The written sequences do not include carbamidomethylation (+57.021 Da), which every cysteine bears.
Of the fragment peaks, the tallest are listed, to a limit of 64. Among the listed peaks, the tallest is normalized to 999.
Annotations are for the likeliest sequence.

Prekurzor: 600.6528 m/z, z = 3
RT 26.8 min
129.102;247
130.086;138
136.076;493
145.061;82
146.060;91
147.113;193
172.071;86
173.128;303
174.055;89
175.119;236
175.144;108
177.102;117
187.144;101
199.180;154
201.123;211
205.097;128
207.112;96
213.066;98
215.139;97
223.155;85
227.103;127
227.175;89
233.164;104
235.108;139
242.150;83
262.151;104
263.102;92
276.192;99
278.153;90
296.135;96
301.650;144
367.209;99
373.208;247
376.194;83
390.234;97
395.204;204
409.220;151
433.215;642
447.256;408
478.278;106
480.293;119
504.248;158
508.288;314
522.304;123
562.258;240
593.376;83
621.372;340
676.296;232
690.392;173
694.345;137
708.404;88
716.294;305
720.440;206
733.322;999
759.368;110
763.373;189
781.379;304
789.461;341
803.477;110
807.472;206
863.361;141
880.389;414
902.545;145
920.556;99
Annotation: 175.119 is y1+, 262.151 is y2+, 376.194 is y3+, 433.215 is y4+, 562.258 is y5+, 676.296 is y6+, 733.322 is y7+, 880.389 is y8+, 201.123 is b2+, 395.204 is b4+, 508.288 is b5+, 621.372 is b6+, 720.440 is b7+, 807.472 is b8+, 920.556 is b9+, 716.294 is y7-NH3+, 863.361 is y8-NH3+, 789.461 is b8-H2O+, 902.545 is b9-H2O+, 173.128 is a2+, 367.209 is a4+, 480.293 is a5+, 593.376 is a6+, 172.071 is internal GN, 177.102 is internal FG-CO, 199.180 is internal IL-CO, 205.097 is internal FG, 227.175 is internal IL, 296.135 is internal TGH, 409.220 is internal TGHI
Putative peptide: VTGHILVSLFGNEGNSR, 0.99
Precursor error: +2.2 ppm
Explained intensity: 58%
Backbone bonds with an ion: 14 of 16
Measured neutral mass: 1798.937 Da
Order not shown by the fragments: V1-T2, G3-H4

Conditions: The enzyme used for digestion was trypsin. The spectra come from Q Exactive, and fragmentation was by HCD.